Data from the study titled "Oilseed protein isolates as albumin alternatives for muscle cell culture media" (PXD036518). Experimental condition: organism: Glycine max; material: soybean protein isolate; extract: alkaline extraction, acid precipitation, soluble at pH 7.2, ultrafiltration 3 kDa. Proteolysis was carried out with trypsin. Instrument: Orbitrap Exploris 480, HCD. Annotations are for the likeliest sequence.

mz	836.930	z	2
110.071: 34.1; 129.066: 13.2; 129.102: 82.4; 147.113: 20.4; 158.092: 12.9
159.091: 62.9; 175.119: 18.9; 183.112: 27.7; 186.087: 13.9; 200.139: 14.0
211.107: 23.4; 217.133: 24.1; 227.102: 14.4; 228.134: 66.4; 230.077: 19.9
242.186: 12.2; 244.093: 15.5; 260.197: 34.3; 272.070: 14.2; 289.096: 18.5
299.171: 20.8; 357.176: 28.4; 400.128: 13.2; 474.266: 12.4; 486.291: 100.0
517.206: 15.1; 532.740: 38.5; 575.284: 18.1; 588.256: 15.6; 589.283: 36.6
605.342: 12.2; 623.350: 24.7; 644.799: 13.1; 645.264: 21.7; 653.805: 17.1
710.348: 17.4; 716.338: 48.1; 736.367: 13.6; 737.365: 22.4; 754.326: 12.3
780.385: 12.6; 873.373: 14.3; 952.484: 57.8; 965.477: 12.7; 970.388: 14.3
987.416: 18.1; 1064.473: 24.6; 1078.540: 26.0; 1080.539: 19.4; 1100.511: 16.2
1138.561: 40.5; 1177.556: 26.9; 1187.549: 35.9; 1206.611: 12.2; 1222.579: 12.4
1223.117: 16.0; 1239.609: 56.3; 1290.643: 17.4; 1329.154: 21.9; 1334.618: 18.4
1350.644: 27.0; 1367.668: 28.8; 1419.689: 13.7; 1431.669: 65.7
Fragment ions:
mz,ion
175.12,y(1)
1100.51,y(8)
1187.55,y(9)
1334.62,y(10)
1431.67,y(11)
716.34,y(11)^2
780.39,y(12)^2
242.19,b(2)
158.09,y(1)-17
Likeliest peptide: LKPFSC[+57.0215]NLLYFDR
Confidence: 90%
Other possibilities: none found
Protein match: Formate dehydrogenase, mitochondrial (LOC100797606, I1N5S0)
Protein positions: 221-233
Protein's organism: Glycine max